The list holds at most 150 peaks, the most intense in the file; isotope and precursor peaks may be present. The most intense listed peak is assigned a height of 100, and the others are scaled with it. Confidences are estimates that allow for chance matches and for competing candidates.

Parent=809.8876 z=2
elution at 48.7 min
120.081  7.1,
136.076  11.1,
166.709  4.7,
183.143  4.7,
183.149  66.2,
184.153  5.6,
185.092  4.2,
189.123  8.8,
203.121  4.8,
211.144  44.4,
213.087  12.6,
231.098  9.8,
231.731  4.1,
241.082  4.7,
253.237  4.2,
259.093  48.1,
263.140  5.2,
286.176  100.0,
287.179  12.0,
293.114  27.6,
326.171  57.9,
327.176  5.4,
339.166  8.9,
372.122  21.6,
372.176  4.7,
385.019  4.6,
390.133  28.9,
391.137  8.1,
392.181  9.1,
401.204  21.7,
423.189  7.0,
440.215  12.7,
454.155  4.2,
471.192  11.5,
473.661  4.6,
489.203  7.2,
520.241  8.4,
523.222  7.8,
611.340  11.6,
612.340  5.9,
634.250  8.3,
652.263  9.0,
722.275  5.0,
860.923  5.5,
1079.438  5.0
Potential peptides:
- EEMVYELNPLDPLG	99%
PTMs: none | Formula: C72H111N15O25S | Mass error: +0.6 ppm | Backbone bonds with an ion: 8 of 13 | Neutral mass: 1617.761 Da | Termini: one end was not made by the enzyme
Explained peaks:
y2: 189.12
y3: 286.18
y4: 401.20
y6: 611.34
b2: 259.09
b3: 390.13
b4: 489.20
b5: 652.26
b2-18: 241.08
b3-18: 372.12
b4-18: 471.19
b5-18: 634.25
a2: 231.10
internal PL-28: 183.15
internal DP-28: 185.09
internal PL: 211.14
internal DP: 213.09
internal VY: 263.14
internal YE: 293.11
internal PLD: 326.17
internal VYE: 392.18
internal NPLD: 440.22
internal YELN: 520.24
internal EMVY: 523.22
imm(Y): 136.08
internal PL-28 iso1: 184.15
y3 iso1: 287.18
internal PLD iso1: 327.18
b3 iso1: 391.14
y6 iso1: 612.34

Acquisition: Digestion was done with trypsin. Instrument = Q Exactive.